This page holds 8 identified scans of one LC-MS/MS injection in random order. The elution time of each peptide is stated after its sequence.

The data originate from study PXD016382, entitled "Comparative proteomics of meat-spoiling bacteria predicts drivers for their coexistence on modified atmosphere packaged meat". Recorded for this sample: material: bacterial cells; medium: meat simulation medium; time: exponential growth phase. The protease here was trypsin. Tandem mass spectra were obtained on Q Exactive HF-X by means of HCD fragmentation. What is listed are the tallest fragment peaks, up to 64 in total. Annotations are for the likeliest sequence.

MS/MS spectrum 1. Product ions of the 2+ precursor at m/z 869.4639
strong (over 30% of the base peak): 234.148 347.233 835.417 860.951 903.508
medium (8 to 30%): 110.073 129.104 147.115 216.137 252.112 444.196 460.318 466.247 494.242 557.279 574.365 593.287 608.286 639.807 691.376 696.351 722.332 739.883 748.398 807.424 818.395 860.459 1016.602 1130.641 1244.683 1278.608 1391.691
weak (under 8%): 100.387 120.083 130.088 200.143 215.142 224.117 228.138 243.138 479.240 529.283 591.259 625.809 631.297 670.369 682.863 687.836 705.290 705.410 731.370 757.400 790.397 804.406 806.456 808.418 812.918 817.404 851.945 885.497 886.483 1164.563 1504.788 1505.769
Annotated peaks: 147.12 y1 +K, 234.15 y2 +S, 347.23 y3 +L, 460.32 y4 +I, 574.37 y5 +N, 705.41 y6 +M, 806.46 y7 +T, 903.51 y8 +P, 1016.60 y9 +I, 1130.64 y10 +N, 1244.68 y11 +N, 691.38 y12^2 +H, 748.40 y13^2 +N, 812.92 y14^2 +E, 243.14 b2 +IE, 494.24 b4 +NH, 608.29 b5 +N, 722.33 b6 +N, 835.42 b7 +I, 1164.56 b10 +PTM, 1278.61 b11 +N, 639.81 b11^2, 1391.69 b12 +I, 696.35 b12^2, 1504.79 b13 +L, 129.10 y1-H2O, 130.09 y1-NH3, 216.14 y2-H2O, 885.50 y8-H2O, 886.48 y8-NH3, 682.86 y12-NH3^2, 739.88 y13-NH3^2, 804.41 y14-NH3^2, 591.26 b5-NH3, 817.40 b7-H2O, 818.40 b7-NH3, 631.30 b11-NH3^2, 687.84 b12-NH3^2, 215.14 a2, 466.25 a4, 807.42 a7, 860.46 p-H2O^2, 860.95 p-NH3^2, 200.14 NI-CO internal, 224.12 NH-CO internal, 228.14 NI internal, 252.11 NH internal, 444.20 PTMN internal, 479.24 HNNI internal, 557.28 PTMNI internal, 670.37 PTMNIL internal, 110.07 imm H
Candidates, best first: {"IENHNNIPTMNILSK": "confident"}
RT: 45.9 min

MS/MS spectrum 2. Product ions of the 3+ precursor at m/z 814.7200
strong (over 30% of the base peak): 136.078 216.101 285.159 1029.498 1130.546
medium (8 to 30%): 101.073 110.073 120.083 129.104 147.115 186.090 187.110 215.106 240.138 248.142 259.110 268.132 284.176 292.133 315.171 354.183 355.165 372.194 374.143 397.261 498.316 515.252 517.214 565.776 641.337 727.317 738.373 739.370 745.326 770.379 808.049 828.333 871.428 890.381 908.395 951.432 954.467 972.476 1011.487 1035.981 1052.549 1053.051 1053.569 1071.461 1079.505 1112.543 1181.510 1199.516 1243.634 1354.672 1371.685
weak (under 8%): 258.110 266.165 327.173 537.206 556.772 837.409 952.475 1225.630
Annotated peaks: 147.12 y1 +K, 284.18 y2 +H, 397.26 y3 +L, 641.34 y5 +ED, 770.38 y6 +E, 871.43 y7 +T, 972.48 y8 +T, 1029.50 y9 +G, 515.25 y9^2, 1130.55 y10 +T, 565.78 y10^2, 1243.63 y11 +L, 1371.69 y12 +Q, 1035.98 y17^2, 1079.51 y18^2 +S, 186.09 b2 +QG, 285.16 b3 +V, 372.19 b4 +S, 745.33 b7 +PEM(+15.99), 908.40 b8 +Y, 1071.46 b9 +Y, 1199.52 b10 +Q, 129.10 y1-H2O, 266.17 y2-H2O, 954.47 y8-H2O, 1011.49 y9-H2O, 1112.54 y10-H2O, 556.77 y10-H2O^2, 1225.63 y11-H2O, 1354.67 y12-NH3, 268.13 b3-NH3, 354.18 b4-H2O, 355.17 b4-NH3, 727.32 b7-H2O, 890.38 b8-H2O, 1181.51 b10-H2O, 101.07 a1, 187.11 VS internal, 292.13 YQ internal, 374.14 PEM(+15.99) internal, 537.21 PEM(+15.99)Y internal, 828.33 PEM(+15.99)YYQ internal, 110.07 imm H, 136.08 imm Y
Candidates, best first: {"QGVSPEM(+15.99)YYQLTGTTEEDLHK": "confident"}
RT: 46.4 min

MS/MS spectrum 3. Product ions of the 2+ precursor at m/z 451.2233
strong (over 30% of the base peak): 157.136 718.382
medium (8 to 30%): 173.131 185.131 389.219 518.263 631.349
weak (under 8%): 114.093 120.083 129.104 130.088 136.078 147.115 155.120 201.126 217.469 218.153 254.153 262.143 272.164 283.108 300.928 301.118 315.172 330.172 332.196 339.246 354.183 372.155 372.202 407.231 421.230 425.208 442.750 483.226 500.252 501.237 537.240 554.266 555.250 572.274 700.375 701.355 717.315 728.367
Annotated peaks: 147.12 y1 +K, 262.14 y2 +D, 425.21 y3 +Y, 717.32 y5 +EY, 185.13 b2 +AI, 129.10 y1-H2O, 130.09 y1-NH3, 157.14 a2, 136.08 imm Y
Candidates, best first: {"AIEYYDK": "fairly confident"}
RT: 31.7 min

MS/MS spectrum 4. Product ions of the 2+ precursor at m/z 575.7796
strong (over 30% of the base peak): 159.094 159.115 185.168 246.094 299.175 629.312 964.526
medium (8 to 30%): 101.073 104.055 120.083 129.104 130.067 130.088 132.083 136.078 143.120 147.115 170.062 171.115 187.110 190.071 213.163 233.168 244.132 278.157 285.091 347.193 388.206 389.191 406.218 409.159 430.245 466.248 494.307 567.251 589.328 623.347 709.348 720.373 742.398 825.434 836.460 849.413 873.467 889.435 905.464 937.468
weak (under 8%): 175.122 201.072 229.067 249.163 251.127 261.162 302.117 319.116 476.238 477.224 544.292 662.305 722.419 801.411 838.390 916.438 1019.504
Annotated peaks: 175.12 y1 +R, 466.25 y4 +GYA, 629.31 y5 +Y, 742.40 y6 +I, 905.46 y7 +Y, 1019.50 y8 +N, 246.09 b2 +MN, 409.16 b3 +Y, 229.07 b2-NH3, 104.06 imm M, 136.08 imm Y
Candidates, best first: {"MNYIYGYAR": "confident"}
RT: 43.3 min

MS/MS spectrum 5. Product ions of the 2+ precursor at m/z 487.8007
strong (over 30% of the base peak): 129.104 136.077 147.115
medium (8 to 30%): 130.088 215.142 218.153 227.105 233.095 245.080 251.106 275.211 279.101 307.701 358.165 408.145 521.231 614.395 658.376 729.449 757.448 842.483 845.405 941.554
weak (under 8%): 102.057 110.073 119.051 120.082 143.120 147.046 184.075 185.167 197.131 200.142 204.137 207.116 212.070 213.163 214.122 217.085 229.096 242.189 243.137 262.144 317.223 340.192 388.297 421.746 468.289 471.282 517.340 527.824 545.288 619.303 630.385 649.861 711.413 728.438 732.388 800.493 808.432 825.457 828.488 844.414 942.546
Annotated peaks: 147.12 y1 +K, 218.15 y2 +A, 317.22 y3 +V, 517.34 y5 +SI, 545.29 b5, 658.38 b6 +I, 757.45 b7 +V, 828.49 b8 +A, 129.10 y1-H2O, 130.09 y1-NH3, 200.14 y2-H2O, 630.39 a6, 729.45 a7, 800.49 a8, 120.08 imm F
Candidates, best first: {"RFPGSIVAK": "confident"}
Another precursor seems to contribute: YDELVNNPEIKK, charge 3, m/z 487.93; its peaks: 275.21 y2, 279.10 b2, 388.30 y3, 408.15 b3, 521.23 b4, 614.40 y5, 728.44 y6, 842.48 y7, 941.55 y8
RT: 35.8 min

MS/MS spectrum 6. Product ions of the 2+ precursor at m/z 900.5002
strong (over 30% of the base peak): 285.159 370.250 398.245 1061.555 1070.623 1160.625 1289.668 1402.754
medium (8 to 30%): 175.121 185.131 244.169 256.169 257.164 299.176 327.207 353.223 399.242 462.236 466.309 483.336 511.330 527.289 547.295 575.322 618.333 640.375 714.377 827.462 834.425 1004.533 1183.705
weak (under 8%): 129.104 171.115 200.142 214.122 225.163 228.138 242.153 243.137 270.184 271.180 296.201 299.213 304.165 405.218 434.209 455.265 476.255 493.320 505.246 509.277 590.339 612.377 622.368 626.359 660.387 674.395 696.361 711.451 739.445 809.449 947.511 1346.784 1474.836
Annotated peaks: 175.12 y1 +R, 304.17 y2 +E, 405.22 y3 +T, 462.24 y4 +G, 575.32 y5 +I, 674.40 y6 +V, 834.43 y7 +C(+57.02), 947.51 y8 +L, 1004.53 y9 +G, 1061.56 y10 +G, 1160.63 y11 +V, 1289.67 y12 +E, 1402.75 y13 +L, 171.12 b2 +LG, 242.15 b3 +A, 299.18 b4 +G, 398.25 b5 +V, 511.33 b6 +L, 640.38 b7 +E, 739.45 b8 +V, 493.32 b6-H2O, 622.37 b7-H2O, 271.18 a4, 370.25 a5, 483.34 a6, 612.38 a7, 711.45 a8, 214.12 VGG internal, 228.14 AGV internal, 243.14 LE internal, 270.18 GVL internal, 285.16 GAGV internal, 327.21 VGGL internal
Candidates, best first: {"LGAGVLEVGGLC(+57.02)VIGTER": "confident"}
RT: 57.9 min

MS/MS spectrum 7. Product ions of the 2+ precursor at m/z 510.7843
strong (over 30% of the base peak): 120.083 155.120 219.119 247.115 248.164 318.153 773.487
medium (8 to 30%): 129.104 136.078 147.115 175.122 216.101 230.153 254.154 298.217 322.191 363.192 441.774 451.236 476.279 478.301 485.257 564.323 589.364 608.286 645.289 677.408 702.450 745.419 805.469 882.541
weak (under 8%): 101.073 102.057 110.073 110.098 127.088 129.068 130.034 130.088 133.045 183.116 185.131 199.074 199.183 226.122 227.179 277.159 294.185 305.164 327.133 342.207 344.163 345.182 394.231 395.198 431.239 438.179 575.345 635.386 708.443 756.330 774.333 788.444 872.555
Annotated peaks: 175.12 y1 +R, 322.19 y2 +F, 451.24 y3 +E, 564.32 y4 +L, 677.41 y5 +L, 805.47 y6 +Q, 216.10 b2 +TN, 344.16 b3 +Q, 305.16 y2-NH3, 788.44 y6-NH3, 394.23 y6-H2O^2, 199.07 b2-NH3, 327.13 b3-NH3, 101.07 imm Q, 102.06 imm E, 120.08 imm F
Candidates, best first: {"TNQLLEFR": "confident"}
Another precursor seems to contribute: M(+15.99)VAILLDTK, charge 2, m/z 510.30; its peaks: 147.12 y1, 247.12 b2, 248.16 y2, 318.15 b3, 363.19 y3, 431.24 b4, 476.28 y4, 589.36 y5, 702.45 y6, 773.49 y7, 872.56 y8
RT: 46.6 min

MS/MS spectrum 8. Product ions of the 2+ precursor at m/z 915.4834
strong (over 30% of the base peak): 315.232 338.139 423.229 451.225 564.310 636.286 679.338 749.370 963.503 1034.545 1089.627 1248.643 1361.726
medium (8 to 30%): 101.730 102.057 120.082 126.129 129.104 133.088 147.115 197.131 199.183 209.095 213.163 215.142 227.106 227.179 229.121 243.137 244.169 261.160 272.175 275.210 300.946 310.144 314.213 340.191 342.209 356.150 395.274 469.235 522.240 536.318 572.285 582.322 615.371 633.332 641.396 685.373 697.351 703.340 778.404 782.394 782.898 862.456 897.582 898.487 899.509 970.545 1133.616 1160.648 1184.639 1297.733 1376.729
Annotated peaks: 147.12 y1 +K, 261.16 y3 +GG, 522.24 y5 +NM(+15.99), 636.29 y6 +N, 749.37 y7 +L, 862.46 y8 +L, 963.50 y9 +T, 1034.55 y10 +A, 1133.62 y11 +V, 1248.64 y12 +D, 1361.73 y13 +I, 227.11 b2 +EP, 356.15 b3 +E, 469.24 b4 +I, 582.32 b5 +I, 697.35 b6 +D, 129.10 y1-H2O, 572.29 y6-CH4SO, 685.37 y7-CH4SO, 899.51 y9-CH4SO, 970.55 y10-CH4SO, 1184.64 y12-CH4SO, 1297.73 y13-CH4SO, 209.10 b2-H2O, 338.14 b3-H2O, 451.23 b4-H2O, 564.31 b5-H2O, 679.34 b6-H2O, 778.40 b7-H2O, 102.06 a1, 197.13 TL-H2O internal, 199.18 II-CO internal, 215.14 TL internal, 227.18 II internal, 229.12 ID internal, 243.14 EI internal, 340.19 PEI internal, 342.21 IID internal
Candidates, best first: {"EPEIIDVATLLNNM(+15.99)GGK": "confident"}
RT: 60.0 min